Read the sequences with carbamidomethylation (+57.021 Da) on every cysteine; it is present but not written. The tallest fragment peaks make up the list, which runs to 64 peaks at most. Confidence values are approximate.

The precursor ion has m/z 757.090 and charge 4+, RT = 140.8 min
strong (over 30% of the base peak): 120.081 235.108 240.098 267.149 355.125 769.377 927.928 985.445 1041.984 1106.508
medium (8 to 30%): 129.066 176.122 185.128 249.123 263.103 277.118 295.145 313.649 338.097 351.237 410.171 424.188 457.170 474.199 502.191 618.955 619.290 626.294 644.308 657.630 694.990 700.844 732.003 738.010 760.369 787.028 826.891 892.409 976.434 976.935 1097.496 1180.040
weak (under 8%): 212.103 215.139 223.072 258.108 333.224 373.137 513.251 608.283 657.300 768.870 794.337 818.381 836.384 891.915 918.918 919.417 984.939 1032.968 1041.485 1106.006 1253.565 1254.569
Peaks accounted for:
y1 +R(+10): 185.128
y2 +R(+10): 351.237
y2²⁺: 176.122
y4 +CD: 626.294
y4²⁺: 313.649
y10²⁺: 644.308
y11²⁺ +L: 700.844
y12²⁺ +H: 769.377
y12³⁺: 513.251
y13²⁺ +D: 826.891
y14²⁺ +M: 892.409
y15²⁺ +A: 927.928
y15³⁺: 618.955
y16²⁺ +D: 985.445
y16³⁺: 657.300
y17²⁺ +L: 1041.984
y17³⁺: 694.990
y18²⁺ +E: 1106.508
y18³⁺: 738.010
y19²⁺ +F: 1180.040
y19³⁺: 787.028
y20²⁺ +F: 1253.565
b2 +EQ: 258.108
b3 +D: 373.137
y2-H2O: 333.224
y4-H2O: 608.283
y6-H2O: 794.337
y12-H2O²⁺: 760.369
y13-NH3²⁺: 818.381
y15-H2O²⁺: 918.918
y15-NH3²⁺: 919.417
y16-H2O²⁺: 976.434
y16-NH3²⁺: 976.935
y17-H2O²⁺: 1032.968
y18-H2O²⁺: 1097.496
b2-H2O: 240.098
b3-H2O: 355.125
b4-H2O: 502.191
int SF: 235.108
int FE-CO: 249.123
int DF: 263.103
int FF-CO: 267.149
int FE: 277.118
int FF: 295.145
int DFF: 410.171
int FFE: 424.188
imm F: 120.081
y15³⁺ isotope: 619.290
y16³⁺ isotope: 657.630
Putative IDs:
  EQDFFFELDAMDHLQSFIADCDR(+10)R(+10), probability 99%
Modifications: a heavy SILAC label on R23 and a heavy SILAC label on R24 | Formula: C119[13C]12H189N27[15N]8O43S2 | Bonds covered: 16 of 23 | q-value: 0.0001 | Source protein: Putative RNA-binding protein Luc7-like 2 (LUC7L2, Q9Y383) | Protein positions: 77-100 | Taxon: Homo sapiens | Measured neutral mass: 3024.331 Da

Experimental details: Biological source: Homo sapiens. Sample details: strain: HEK293T; material: cells; extract: FLAG pull-down of PP7-tagged RNA. Protease: trypsin. The mass spectrometer used was Orbitrap Fusion, with HCD as the fragmentation method.